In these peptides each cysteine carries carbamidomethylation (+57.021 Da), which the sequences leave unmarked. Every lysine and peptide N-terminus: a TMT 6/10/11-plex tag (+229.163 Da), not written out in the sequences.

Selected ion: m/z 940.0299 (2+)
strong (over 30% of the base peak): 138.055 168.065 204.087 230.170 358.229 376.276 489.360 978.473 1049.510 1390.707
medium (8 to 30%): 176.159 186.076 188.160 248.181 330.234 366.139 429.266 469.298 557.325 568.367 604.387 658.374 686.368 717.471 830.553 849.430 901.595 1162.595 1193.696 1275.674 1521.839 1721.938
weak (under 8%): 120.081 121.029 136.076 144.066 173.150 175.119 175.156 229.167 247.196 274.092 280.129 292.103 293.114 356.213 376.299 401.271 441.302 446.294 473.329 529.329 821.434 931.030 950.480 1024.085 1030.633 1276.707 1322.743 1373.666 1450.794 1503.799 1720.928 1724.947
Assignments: 376.276 [y(1)], 489.360 [y(2)], 604.387 [y(3)], 717.471 [y(4)], 830.553 [y(5)], 901.595 [y(6)], 1030.633 [y(7)], 1193.696 [y(8)], 1322.743 [y(9)], 1450.794 [y(10)], 1521.839 [y(11)], 358.229 [b(1)], 429.266 [b(2)], 557.325 [b(3)], 686.368 [b(4)], 849.430 [b(5)], 978.473 [b(6)], 1049.510 [b(7)], 1162.595 [b(8)], 1275.674 [b(9)], 1390.707 [b(10)], 1503.799 [b(11)], 330.234 [a(1)], 401.271 [a(2)], 529.329 [a(3)], 658.374 [a(4)], 821.434 [a(5)], 950.480 [a(6)], 931.030 [parent-H2O(2+)], 293.114 [int(EY)], 136.076 [imm Y], 230.170 [intact tag]
Rank 1: QAQEYEALLN(+0.98)IK (confidence 99%)
PTMs: deamidation on N10
Elemental formula: C79[13C]8H141N17[15N]2O26
Bond coverage: 11 of 11
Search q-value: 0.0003
Taxon: Homo sapiens
Measured neutral mass: 1878.045 Da
Order not shown by the fragments: none

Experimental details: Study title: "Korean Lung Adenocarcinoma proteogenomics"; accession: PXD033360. Taxon: Homo sapiens. Sample conditions: material: lung tissue; clinical group: never-smoker lung adenocarcinoma without EGFR or ALK alteration; extract: tryptic peptides, high-pH reversed-phase fraction, global proteome; fraction: 8. Cleavage enzyme: trypsin. Acquired on Q Exactive with HCD.